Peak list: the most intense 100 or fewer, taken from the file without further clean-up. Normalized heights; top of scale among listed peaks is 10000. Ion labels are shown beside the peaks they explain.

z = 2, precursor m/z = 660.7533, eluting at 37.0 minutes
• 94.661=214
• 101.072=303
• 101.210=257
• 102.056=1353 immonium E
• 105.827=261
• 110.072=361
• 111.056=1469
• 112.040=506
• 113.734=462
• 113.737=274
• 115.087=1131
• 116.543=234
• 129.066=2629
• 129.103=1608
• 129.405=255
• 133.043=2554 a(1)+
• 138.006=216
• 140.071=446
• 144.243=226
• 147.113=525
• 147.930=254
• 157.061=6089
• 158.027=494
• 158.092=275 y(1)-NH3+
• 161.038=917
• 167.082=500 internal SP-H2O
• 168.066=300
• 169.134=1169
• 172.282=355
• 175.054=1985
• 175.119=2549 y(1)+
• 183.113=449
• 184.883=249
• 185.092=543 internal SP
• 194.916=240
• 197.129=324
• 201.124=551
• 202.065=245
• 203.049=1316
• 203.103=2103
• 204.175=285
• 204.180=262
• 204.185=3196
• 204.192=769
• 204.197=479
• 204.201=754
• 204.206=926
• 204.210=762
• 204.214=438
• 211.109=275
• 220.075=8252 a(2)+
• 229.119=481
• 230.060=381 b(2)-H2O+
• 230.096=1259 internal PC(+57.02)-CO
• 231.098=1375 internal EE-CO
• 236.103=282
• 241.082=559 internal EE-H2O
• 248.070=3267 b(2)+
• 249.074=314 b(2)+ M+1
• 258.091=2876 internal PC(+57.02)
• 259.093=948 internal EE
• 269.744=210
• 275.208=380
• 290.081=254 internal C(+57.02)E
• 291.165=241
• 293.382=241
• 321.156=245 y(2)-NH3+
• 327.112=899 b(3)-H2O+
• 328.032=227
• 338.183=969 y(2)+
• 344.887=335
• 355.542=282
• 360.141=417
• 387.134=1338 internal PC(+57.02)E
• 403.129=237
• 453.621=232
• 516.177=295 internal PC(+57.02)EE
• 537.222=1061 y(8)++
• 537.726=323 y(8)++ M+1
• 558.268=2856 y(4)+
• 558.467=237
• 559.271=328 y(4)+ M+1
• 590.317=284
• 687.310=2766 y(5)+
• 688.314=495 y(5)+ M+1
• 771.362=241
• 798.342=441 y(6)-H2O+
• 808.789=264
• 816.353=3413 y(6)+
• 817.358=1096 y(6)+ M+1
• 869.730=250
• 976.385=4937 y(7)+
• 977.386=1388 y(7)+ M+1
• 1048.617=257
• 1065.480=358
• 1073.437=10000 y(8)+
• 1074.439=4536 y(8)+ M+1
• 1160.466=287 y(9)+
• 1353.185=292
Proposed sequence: C(+57.02)SPC(+57.02)EEGYYR
Certainty: 0.99
Molecular formula: C54H77N15O20S2; Share of listed intensity explained: 61%; Bonds covered: 8 of 9; Precursor neutral mass: 1319.492 Da

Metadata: The peptides come from proteins digested with trypsin. Acquisition instrument: Q Exactive.